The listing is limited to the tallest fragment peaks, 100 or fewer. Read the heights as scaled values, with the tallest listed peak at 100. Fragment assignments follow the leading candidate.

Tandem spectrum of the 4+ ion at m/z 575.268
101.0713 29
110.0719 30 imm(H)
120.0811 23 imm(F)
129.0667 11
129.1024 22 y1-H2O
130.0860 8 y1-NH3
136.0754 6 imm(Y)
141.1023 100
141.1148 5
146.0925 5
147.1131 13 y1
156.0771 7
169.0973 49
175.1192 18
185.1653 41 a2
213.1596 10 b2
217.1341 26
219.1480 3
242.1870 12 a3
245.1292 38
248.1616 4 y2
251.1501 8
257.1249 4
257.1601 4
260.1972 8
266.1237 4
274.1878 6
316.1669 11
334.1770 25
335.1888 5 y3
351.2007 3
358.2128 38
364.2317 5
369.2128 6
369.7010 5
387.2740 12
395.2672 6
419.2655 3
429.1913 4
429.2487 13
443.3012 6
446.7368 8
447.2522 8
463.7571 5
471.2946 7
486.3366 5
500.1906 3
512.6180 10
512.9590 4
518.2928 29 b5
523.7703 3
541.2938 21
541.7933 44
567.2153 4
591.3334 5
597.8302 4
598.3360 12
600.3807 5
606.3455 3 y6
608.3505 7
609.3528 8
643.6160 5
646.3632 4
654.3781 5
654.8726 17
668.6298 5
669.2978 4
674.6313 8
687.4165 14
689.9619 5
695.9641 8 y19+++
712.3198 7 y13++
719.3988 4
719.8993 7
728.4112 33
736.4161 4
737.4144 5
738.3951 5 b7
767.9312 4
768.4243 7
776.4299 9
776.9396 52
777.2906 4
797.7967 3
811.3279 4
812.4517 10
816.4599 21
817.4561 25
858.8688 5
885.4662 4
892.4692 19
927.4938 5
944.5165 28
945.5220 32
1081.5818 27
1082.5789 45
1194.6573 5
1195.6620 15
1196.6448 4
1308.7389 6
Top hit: VLGTFGYHAPEYAM[Oxidation]TGTLSTK + a potassium ion in place of a proton (+37.956 Da) (site open) [low]

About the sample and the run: Biological source: Arabidopsis thaliana. Sample details: material: immunoprecipitated protein; extract: immunoprecipitation, tryptic digest. Digestion was done with trypsin. Note that the data were acquired on Q Exactive HF with HCD fragmentation.